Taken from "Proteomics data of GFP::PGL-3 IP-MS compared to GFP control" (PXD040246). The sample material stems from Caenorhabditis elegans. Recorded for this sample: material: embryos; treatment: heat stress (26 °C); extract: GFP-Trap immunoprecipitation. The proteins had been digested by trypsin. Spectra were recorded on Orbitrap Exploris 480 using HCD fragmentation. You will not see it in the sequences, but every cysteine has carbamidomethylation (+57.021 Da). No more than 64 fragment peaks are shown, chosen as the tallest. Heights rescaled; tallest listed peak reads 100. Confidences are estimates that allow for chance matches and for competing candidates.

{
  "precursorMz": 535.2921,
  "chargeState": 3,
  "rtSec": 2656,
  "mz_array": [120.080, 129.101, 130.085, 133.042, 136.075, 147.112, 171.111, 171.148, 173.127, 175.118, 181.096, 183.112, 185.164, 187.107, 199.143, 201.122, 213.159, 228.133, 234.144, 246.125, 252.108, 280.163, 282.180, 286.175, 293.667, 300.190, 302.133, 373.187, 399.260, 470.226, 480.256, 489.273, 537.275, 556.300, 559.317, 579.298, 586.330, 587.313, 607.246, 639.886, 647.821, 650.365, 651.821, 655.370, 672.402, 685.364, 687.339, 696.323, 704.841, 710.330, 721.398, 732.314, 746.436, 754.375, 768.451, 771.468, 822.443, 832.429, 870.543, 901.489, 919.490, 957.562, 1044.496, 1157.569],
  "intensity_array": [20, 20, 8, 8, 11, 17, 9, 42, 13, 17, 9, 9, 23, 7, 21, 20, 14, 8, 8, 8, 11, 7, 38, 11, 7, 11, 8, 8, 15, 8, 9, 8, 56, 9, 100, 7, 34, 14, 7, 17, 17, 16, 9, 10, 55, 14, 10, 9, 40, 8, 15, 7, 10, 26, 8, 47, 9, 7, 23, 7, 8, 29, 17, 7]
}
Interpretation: IVCIGAAPTALGAAYR
Reliability: 0.99
Runners-up: none found
Modifications: only the fixed ones; Molecular formula: C71H118N20O20S; Precursor mass error: -0.5 ppm; Matched intensity: 21%; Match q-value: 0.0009; Protein match: Amine oxidase domain-containing protein (glf-1, G5ECS4); Protein positions: 3-18
Ions assigned: 537.275 is y5; 185.164 is a2; 175.118 is y1; 650.365 is y6; 721.398 is y7; 213.159 is b2; 685.364 is b7; 136.075 is immonium Y; 687.339 is y14-H2O^2+; 480.256 is y4; 822.443 is y8; 133.042 is immonium C(cam); 373.187 is b3; 919.490 is y9; 901.489 is y9-H2O